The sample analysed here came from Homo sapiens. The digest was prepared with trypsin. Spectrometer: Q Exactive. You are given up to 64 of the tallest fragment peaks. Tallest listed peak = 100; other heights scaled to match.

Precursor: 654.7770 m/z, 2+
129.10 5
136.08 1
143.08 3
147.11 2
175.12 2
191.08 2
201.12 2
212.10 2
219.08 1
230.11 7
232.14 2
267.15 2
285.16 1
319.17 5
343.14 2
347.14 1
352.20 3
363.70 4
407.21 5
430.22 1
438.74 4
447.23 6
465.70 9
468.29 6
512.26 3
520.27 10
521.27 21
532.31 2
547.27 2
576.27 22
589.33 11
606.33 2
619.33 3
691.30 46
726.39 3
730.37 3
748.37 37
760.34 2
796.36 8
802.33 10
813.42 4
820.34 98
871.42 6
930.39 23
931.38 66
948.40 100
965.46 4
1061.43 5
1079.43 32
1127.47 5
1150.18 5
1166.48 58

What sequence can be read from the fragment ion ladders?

The precursor has m/z 654.7770 and charge 2+, which gives a neutral mass of 1307.539 Da.

The y-ion series, read from the C-terminus, with a start of 19.018 (water plus a proton):
y1 175.12: +156.10 = R
y2 232.14: +57.02 = G
y3 319.17: +87.03 = S
y4 447.23: +128.06 = Q
y5 576.27: +129.04 = E
y6 691.30: +115.03 = D
y7 820.34: +129.04 = E
y8 948.40: +128.06 = Q
y9 1079.43: +131.03 = M
y10 1166.48: +87.05 = S
Delta (MH+ - last y): 142.07 = perhaps A + A

b series, read from the N-terminus, starting from a proton (1.007):
b2 143.08: +142.07 = perhaps A + A
b3 230.11: +87.03 = S

These steps get as far as <142.07>SMQEDEQSGR, leaving the gaps open.

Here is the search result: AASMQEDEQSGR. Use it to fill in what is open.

AA weighs 142.074, for the gap of 142.07.
Whole peptide: calculated 1307.541 Da, measured 1307.539.

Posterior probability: 0.99
Labelled peaks:
- 175.12: y(1)
- 232.14: y(2)
- 319.17: y(3)
- 447.23: y(4)
- 576.27: y(5)
- 691.30: y(6)
- 820.34: y(7)
- 948.40: y(8)
- 1079.43: y(9)
- 1166.48: y(10)
- 143.08: b(2)
- 230.11: b(3)
- 802.33: y(7)-18
- 930.39: y(8)-18
- 931.38: y(8)-17
- 465.70: y(8)-18^2+
- 1061.43: y(9)-18
- 212.10: b(3)-18
- 343.14: b(4)-18
- 191.08: int. SM-28
- 219.08: int. SM
- 347.14: int. SMQ